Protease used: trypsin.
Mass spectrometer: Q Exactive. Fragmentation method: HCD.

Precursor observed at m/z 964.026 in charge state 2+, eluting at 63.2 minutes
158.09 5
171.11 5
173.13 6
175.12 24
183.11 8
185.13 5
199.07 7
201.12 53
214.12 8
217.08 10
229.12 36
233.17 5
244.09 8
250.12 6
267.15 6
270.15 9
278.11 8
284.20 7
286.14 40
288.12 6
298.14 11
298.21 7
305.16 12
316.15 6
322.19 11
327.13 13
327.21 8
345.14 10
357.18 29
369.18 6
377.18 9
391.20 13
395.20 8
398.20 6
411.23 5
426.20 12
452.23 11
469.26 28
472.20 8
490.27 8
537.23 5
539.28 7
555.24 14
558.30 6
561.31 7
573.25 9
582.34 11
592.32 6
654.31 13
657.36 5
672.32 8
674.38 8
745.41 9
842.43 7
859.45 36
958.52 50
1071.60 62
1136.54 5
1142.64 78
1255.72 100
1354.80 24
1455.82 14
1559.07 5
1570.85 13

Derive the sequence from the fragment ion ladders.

Precursor: m/z 964.026; charge: 2+; neutral mass: 1926.037 Da.

In the y series, reading runs from the C-terminus and begins at water plus a proton (19.018):
y1 175.12: +156.10 = R
y2 322.19: +147.07 = F
y3 469.26: +147.07 = F
y4 582.34: +113.08 = L/I
y5 745.41: +163.07 = Y
y6 859.45: +114.04 = N
y7 958.52: +99.07 = V
y8 1071.60: +113.08 = L/I
y9 1142.64: +71.04 = A
y10 1255.72: +113.08 = L/I
y11 1354.80: +99.08 = V
How far from the last y ion to MH+? 572.24 = a gap, left open

b ions read from the N-terminal end; the starting point is a proton (1.007):
b2 229.12: +228.11 = a gap that could be D + L/I, or E + V, or M + P
b3 286.14: +57.02 = G
b4 357.18: +71.04 = A
b5 472.20: +115.02 = D
b6 573.25: +101.05 = T
b7 672.32: +99.07 = V

Reading, N- to C-terminus: (228.11 Da)GADTVLALVNYLFFR (unresolved stretches are given as masses). Any L could be I.

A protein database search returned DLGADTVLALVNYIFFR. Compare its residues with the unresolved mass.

DL accounts for the 228.11 gap (calc. 228.111).
The peptide's calculated mass is 1926.025 Da.

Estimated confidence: firm
Fragment annotation: y1-NH3 at 158.09, int. LG at 171.11, y1 at 175.12, int. LA at 185.13, int. DT-H2O at 199.07, a2 at 201.12, int. VN at 214.12, int. DT at 217.08, b2 at 229.12, int. GAD at 244.09, int. NY-CO at 250.12, int. NY at 278.11, int. VLA at 284.20, b3 at 286.14, int. ADT at 288.12, int. DTV-H2O at 298.14, int. LAL at 298.21, y2-NH3 at 305.16, int. DTV at 316.15, y2 at 322.19, int. LVN at 327.21, int. GADT at 345.14, b4 at 357.18, int. VNY at 377.18, int. NYI at 391.20, y3-NH3 at 452.23, y3 at 469.26, b5 at 472.20, int. LVNY at 490.27, b6-H2O at 555.24, b6 at 573.25, y4 at 582.34, b7-H2O at 654.31, b7 at 672.32, y5 at 745.41, y6-NH3 at 842.43, y6 at 859.45, y7 at 958.52, y8 at 1071.60, y9 at 1142.64, y10 at 1255.72, y11 at 1354.80, y13 at 1570.85